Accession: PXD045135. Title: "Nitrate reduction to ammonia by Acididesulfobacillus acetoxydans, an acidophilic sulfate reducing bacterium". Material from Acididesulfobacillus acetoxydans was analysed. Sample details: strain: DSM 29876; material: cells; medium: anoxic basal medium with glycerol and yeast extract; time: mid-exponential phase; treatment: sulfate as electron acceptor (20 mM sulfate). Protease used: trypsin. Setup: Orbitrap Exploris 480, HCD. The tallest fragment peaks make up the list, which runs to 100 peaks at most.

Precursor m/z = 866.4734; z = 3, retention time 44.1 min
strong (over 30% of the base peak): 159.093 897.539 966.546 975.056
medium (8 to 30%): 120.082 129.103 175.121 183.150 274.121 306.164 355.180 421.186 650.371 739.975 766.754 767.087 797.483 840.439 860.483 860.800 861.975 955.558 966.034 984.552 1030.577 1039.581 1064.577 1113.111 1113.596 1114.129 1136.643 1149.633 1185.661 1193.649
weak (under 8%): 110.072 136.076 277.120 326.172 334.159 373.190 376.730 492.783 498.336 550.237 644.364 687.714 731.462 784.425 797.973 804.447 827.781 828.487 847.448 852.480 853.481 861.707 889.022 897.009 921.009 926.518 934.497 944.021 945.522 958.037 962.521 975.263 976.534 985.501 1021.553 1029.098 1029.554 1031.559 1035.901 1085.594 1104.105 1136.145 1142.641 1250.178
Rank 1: VSWFEPEEDGSILGQLIRPLRR
Probability: 90%
Alternative assignments: none
Modified residues: none | Elemental formula: C117H185N33O34 | Calculated monoisotopic mass: 2596.3762 Da | Precursor error: +8.5 ppm | Intensity explained: 43% | Bonds covered: 7 of 21 | Taxon: Acididesulfobacillus acetoxydans | Measured neutral mass: 2596.398 Da | Order not shown by the fragments: V1-W3, G10-R21
Identified fragments: Imm-F (120.082) | Imm-W (159.093) | y1 (175.121) | int SW (274.121) | int FE (277.120) | int WF-CO (306.164) | int WF (334.159) | b3-H2O (355.180) | b3 (373.190) | int SWFE (550.237) | y13-NH3++ (731.462) | y13++ (739.975) | y14++ (797.483) | precursor-NH3+++ (860.800) | y16++ (926.518) | y17-NH3++ (966.546) | y17++ (975.056) | y18-H2O++ (1030.577) | y18++ (1039.581) | y19-H2O++ (1104.105) | y19++ (1113.111)